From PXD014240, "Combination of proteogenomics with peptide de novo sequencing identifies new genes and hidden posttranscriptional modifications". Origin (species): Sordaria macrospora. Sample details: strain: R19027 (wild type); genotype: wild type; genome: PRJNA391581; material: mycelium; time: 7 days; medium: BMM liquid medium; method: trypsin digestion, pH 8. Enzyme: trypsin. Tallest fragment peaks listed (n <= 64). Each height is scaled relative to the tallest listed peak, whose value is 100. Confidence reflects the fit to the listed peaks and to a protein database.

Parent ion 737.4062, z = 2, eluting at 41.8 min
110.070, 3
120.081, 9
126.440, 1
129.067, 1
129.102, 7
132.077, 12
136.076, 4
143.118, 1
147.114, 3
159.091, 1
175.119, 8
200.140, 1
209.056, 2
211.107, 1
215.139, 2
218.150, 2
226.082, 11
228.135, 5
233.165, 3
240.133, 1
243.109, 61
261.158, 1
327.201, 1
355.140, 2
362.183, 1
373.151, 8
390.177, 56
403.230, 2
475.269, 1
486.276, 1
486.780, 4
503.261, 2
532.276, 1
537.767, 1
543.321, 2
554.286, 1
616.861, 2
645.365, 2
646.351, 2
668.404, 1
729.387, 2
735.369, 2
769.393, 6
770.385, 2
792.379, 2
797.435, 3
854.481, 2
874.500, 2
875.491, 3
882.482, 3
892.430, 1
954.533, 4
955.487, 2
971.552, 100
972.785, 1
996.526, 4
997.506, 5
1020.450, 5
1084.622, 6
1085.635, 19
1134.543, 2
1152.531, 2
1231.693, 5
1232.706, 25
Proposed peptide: NQFIPTKLEVER
P(correct): 99%
Modifications: none; Precursor mass error: -0.6 ppm; Share of listed intensity explained: 63%; Bond coverage: 7 of 11; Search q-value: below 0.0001; Precursor neutral mass: 1472.798 Da; Order not shown by the fragments: N1-Q2, T6-L8, V10-E11
Assignments: {"y1": 175.119, "y3": 403.230, "y4": 532.276, "y7": 874.500, "y8": 971.552, "y8 2+": 486.276, "y10": 1231.693, "b2": 243.109, "b3": 390.177, "b4": 503.261, "y8-NH3": 954.533, "b2-NH3": 226.082, "b3-NH3": 373.151, "a3": 362.183, "a4": 475.269, "FI-CO internal": 233.165, "FI internal": 261.158, "PTK internal": 327.201, "imm. F": 120.081}